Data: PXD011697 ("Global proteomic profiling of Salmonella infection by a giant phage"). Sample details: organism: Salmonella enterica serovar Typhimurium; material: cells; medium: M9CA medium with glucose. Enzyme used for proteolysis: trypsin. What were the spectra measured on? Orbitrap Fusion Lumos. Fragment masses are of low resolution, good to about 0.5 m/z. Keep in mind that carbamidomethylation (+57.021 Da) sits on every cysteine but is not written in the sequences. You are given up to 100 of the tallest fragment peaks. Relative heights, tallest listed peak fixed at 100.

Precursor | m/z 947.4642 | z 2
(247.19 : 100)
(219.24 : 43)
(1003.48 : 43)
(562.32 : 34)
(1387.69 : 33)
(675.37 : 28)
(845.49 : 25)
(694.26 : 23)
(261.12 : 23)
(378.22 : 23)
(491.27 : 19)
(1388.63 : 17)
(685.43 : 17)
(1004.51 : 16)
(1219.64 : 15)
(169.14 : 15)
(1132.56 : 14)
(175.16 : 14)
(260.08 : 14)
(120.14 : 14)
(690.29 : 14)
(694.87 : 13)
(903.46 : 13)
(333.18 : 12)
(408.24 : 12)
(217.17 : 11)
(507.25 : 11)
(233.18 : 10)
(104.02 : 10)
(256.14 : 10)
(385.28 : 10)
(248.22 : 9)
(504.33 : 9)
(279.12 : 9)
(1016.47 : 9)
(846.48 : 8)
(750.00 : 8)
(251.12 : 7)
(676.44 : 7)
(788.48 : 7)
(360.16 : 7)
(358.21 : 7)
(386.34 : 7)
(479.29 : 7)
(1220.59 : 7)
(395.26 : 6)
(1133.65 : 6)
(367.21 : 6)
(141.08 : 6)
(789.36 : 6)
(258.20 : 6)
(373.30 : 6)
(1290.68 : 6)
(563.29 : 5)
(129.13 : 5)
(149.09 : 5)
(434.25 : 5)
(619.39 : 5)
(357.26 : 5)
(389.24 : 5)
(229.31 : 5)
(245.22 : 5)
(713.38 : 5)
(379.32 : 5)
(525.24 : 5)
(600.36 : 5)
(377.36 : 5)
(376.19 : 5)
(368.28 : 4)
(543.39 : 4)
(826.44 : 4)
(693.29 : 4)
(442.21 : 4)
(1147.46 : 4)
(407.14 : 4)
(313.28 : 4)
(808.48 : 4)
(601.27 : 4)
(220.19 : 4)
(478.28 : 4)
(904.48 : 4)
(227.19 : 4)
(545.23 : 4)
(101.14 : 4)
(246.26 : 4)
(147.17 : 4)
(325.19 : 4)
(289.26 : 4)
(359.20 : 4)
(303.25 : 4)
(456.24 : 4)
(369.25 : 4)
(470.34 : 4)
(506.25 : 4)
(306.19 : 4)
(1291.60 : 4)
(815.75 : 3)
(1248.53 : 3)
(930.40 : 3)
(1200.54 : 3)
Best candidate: VFMQ[+0.9840]PASEGTGIIAGGAMR 95%
Mods: deamidation on Q4
Molecular formula: C81H132N22O26S2
Monoisotopic mass: 1892.9125 Da
Mass error: +0.7 ppm
Explained intensity: 57%
Bonds covered: 14 of 18
Assigned peaks: 175.16 is y1, 306.19 is y2, 377.36 is y3, 434.25 is y4, 491.27 is y5, 562.32 is y6, 788.48 is y8, 845.49 is y9, 1003.48 is y11, 1132.56 is y12, 1290.68 is y14, 1387.69 is y15, 694.26 is y15^2, 247.19 is b2, 378.22 is b3, 507.25 is b4, 289.26 is y2-17, 545.23 is y6-17, 685.43 is y15-18^2, 229.31 is b2-18, 930.40 is b9-18, 219.24 is a2, 479.29 is a4, 675.37 is b6 or y7, 1219.64 is y13 or b12, 104.02 is immonium M, 120.14 is immonium F, 379.32 is b3 13C, 563.29 is y6 13C, 846.48 is y9 13C, 1004.51 is y11 13C, 1133.65 is y12 13C, 1291.60 is y14 13C, 1388.63 is y15 13C